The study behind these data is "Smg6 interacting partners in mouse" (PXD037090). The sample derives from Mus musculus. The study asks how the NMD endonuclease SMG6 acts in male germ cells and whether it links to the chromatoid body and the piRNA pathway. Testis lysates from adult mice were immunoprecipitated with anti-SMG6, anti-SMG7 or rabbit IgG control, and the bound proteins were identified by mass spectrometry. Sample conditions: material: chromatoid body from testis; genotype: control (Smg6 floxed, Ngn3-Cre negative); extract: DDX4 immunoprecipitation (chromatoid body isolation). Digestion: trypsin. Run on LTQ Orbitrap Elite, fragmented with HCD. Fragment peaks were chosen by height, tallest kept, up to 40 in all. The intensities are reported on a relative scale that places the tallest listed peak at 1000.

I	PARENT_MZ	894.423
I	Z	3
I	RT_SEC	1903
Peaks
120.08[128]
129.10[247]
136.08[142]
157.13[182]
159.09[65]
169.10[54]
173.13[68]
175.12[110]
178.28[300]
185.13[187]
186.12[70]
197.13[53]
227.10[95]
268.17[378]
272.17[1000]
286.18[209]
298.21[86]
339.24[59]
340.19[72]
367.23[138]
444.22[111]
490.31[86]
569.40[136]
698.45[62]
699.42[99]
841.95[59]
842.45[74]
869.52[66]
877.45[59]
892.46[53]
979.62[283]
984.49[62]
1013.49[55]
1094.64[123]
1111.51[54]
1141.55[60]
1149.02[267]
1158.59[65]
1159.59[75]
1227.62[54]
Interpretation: ALTVPELTQQMFDAKNMMAACDPR
Chance of being right: 60%
Measured neutral mass: 2680.247 Da
Explained peaks: 120.08: Imm-F; 157.13: a2; 175.12: y1; 185.13: b2; 197.13: int. VP; 227.10: int. PE; 268.17: b3-H2O; 272.17: y2; 286.18: b3; 340.19: int. PEL; 367.23: b4-H2O; 1149.02: y20++